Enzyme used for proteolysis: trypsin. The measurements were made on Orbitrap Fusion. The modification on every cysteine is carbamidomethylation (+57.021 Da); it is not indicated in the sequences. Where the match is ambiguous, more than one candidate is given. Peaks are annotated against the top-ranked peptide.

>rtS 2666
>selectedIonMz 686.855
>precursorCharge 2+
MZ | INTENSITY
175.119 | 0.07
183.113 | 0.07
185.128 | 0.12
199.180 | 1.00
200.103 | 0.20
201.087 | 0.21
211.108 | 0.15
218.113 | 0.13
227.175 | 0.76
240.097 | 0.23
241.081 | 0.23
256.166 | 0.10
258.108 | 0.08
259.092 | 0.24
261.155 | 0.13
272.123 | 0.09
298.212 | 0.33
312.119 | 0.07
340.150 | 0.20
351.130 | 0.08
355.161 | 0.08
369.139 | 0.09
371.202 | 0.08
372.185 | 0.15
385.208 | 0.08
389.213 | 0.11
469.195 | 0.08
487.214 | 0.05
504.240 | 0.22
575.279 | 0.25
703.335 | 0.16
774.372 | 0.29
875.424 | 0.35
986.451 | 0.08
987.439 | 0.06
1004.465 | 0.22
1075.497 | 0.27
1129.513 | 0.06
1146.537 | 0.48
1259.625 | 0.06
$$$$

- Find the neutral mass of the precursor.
  The neutral mass is 1371.695 Da, from (m/z − 1.00728) × 2.

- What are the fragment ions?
  y2 +NK 261.155; y3 +Q 389.213; y4 +D 504.240; y5 +A 575.279; y6 +Q 703.335; y7 +A 774.372; y8 +T 875.424; y9 +E 1004.465; y10 +A 1075.497; y11 +A 1146.537; y12 +L 1259.625; b2 +IL 227.175; b3 +A 298.212; y3-H2O 371.202; y3-NH3 372.185; y4-NH3 487.214; y9-H2O 986.451; y9-NH3 987.439; y11-NH3 1129.513; a2 199.180; int. LA 185.128; int. AQ 200.103; int. AE 201.087; int. LAA 256.166; int. AAE 272.123; int. LAAE 385.208

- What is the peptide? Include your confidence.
    ILAAETAQADQNK, 0.99

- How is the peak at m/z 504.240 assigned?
  The signal at m/z 504.240 is annotated y4: the last 4 residues (DQNK), charge 1+.

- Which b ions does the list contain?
  b2 and b3.

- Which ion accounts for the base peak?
  m/z 199.180, ion a2, the first 2 residues (IL), charge 1+, minus CO.

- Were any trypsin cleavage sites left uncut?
  None were missed.